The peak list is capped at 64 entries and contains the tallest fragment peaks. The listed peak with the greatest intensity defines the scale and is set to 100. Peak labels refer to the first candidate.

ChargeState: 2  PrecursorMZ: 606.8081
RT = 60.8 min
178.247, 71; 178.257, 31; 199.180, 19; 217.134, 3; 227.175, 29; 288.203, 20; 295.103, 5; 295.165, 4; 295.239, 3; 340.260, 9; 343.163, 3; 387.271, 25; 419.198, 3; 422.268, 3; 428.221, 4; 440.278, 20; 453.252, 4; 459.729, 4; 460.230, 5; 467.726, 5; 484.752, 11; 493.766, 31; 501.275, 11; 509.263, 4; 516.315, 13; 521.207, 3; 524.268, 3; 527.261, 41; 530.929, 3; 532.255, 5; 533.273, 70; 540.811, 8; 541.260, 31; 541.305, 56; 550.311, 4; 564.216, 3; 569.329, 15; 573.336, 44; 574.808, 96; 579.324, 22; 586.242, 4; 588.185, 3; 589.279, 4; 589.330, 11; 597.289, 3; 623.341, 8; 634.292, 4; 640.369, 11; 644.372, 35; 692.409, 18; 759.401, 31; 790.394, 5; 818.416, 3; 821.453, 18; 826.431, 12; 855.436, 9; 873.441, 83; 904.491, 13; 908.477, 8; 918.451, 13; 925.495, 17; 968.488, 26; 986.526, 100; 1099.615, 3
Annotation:
mz,ion
295.165,y2 +YL
579.324,y4 +RQ
692.409,y5 +I
821.453,y6 +E
968.488,y7 +M[+15.9949]
484.752,y7++
533.273,y8++ +P
521.207,b4
634.292,b5 +I
790.394,b6 +R
918.451,b7 +Q
459.729,b7++
541.260,b8++ +Y
904.491,y7-CH4SO
501.275,y8-CH4SO++
524.268,y8-H2O++
532.255,b8-H2O++
217.134,a2
574.808,precursor-CH4SO++
460.230,b7++ 13C
Plausible peptides:
1. FPM[+15.9949]EIRQYL | secure
PTMs: oxidation on M3 | Molecular formula: C56H85N13O15S | Calculated mass: 1211.6009 Da | Mass error: +0.6 ppm | Explained intensity: 31% | From protein: Signal transducer and activator of transcription 1-alpha/beta (STAT1, P42224) | Taxon: Homo sapiens | Order taken from the database: none

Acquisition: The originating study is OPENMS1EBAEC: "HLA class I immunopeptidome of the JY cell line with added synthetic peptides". The sample comes from Homo sapiens. Conditions of this sample: strain: JY cell line. These are peptides measured without any protease digest. Precursor fragmentation: CID.